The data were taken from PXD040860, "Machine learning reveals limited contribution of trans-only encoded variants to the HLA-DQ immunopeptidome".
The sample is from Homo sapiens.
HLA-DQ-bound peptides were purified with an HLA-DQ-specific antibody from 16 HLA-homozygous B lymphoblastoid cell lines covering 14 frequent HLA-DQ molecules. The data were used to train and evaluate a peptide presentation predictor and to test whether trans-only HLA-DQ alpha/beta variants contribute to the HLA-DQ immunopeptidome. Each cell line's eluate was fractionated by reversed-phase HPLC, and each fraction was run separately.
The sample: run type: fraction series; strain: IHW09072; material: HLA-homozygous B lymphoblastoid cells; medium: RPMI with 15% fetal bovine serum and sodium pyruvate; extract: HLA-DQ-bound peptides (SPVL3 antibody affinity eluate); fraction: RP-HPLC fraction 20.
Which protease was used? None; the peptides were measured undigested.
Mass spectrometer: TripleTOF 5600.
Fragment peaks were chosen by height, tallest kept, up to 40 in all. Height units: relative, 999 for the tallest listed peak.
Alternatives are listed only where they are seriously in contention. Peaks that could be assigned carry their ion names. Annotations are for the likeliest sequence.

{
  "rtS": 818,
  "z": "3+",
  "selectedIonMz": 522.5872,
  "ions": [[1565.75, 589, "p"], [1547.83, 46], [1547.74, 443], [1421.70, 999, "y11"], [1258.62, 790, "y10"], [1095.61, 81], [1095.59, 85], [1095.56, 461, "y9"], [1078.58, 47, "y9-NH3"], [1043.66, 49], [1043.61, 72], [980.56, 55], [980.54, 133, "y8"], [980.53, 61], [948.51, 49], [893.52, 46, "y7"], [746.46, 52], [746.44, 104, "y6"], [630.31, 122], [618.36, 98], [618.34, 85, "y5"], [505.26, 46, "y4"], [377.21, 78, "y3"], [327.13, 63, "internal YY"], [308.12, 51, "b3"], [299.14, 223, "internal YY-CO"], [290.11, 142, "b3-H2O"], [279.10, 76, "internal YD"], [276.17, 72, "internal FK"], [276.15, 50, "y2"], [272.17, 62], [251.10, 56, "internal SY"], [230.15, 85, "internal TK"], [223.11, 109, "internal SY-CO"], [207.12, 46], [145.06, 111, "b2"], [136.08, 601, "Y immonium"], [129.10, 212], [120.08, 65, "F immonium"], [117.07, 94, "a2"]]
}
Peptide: GSYYDSFKLQTKE (firm, 99%)
Mods: none | Chemical formula: C71H104N16O24 | Mass error: -0.7 ppm | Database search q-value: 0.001 | Source protein: Beta-galactoside alpha-2,6-sialyltransferase 1 (ST6GAL1, P15907) | Neutral mass: 1564.740 Da | Order not shown by the fragments: G1-S2, K12-E13